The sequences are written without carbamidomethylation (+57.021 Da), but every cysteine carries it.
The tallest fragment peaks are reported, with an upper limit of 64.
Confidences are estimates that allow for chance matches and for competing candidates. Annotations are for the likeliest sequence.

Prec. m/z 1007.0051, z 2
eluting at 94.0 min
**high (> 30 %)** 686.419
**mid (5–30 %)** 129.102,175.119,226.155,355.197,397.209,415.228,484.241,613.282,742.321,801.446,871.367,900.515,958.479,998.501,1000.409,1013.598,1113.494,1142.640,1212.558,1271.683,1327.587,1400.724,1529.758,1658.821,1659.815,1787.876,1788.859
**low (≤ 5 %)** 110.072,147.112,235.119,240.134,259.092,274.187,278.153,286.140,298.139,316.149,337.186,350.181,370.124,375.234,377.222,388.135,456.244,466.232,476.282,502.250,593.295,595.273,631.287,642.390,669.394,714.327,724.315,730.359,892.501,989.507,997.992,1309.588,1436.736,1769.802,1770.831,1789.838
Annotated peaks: 175.119 -> y(1), 226.155 -> b(2), 259.092 -> internal-EE, 274.187 -> y(2), 337.186 -> b(3)-H2O, 355.197 -> b(3), 370.124 -> internal-EEE-H2O, 375.234 -> y(3), 388.135 -> internal-EEE, 456.244 -> a(4), 466.232 -> b(4)-H2O, 476.282 -> y(4), 484.241 -> b(4), 595.273 -> b(5)-H2O, 613.282 -> b(5), 669.394 -> y(6)-NH3, 686.419 -> y(6), 714.327 -> a(6), 724.315 -> b(6)-H2O, 742.321 -> b(6), 801.446 -> y(7), 871.367 -> b(7), 900.515 -> y(8), 958.479 -> y(16)++, 997.992 -> precursor-H2O++, 1000.409 -> b(8), 1013.598 -> y(9), 1113.494 -> b(9), 1142.640 -> y(10), 1212.558 -> b(10), 1271.683 -> y(11), 1309.588 -> b(11)-H2O, 1327.587 -> b(11), 1400.724 -> y(12), 1529.758 -> y(13), 1658.821 -> y(14), 1659.815 -> y(14) iso1, 1770.831 -> y(15)-NH3
Putative peptide: PKEEEEEELVDPLTTVR
Confidence in the match: 0.99
Other possibilities: none found
Modified residues: none | Calculated monoisotopic mass: 2011.9950 Da | Error: +0.3 ppm | Matched intensity: 75% | Backbone bonds with an ion: 15 of 16 | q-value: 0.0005 | Source protein: Cytochrome b-c1 complex subunit 6, mitochondrial (Uqcrh, P99028) | Protein positions: 16-32 | Species: Mus musculus | Observed mass: 2011.996 Da

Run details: The sample was sourced from Mus musculus. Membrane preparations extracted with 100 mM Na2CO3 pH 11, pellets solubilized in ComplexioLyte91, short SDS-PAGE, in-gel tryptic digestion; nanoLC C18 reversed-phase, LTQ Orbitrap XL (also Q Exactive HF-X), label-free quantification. Recorded for this sample: genotype: wild type; material: heart; extract: integral membrane fraction (carbonate-extracted); time: adult. Peptides were generated by digestion with trypsin.